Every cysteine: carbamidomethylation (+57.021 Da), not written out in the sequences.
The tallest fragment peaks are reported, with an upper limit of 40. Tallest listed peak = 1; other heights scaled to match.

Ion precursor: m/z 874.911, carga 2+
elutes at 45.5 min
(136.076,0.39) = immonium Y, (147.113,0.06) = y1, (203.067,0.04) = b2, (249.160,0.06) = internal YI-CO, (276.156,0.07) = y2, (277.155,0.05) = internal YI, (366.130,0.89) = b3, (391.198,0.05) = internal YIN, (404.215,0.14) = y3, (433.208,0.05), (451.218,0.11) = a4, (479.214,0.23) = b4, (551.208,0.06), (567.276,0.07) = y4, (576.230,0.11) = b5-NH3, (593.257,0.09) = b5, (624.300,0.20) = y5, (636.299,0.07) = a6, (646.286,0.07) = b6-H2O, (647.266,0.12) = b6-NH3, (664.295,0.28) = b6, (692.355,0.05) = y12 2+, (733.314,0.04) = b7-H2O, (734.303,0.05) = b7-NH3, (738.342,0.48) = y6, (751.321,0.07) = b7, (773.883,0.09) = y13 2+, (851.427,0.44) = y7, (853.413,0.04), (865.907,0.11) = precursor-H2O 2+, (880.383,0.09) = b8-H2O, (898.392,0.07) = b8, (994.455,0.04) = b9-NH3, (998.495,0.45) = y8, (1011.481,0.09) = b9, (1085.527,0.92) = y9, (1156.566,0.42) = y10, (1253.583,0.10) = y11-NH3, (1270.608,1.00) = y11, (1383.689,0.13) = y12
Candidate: SDYINASFINGYQEK - 99%
PTMs: none
Calculated mass: 1747.8053 Da
Species: Homo sapiens
Measured neutral mass: 1747.807 Da
Residues whose order the peaks leave open: S1-D2

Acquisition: The analysed material came from Homo sapiens. The technique used to fragment the peptides was HCD.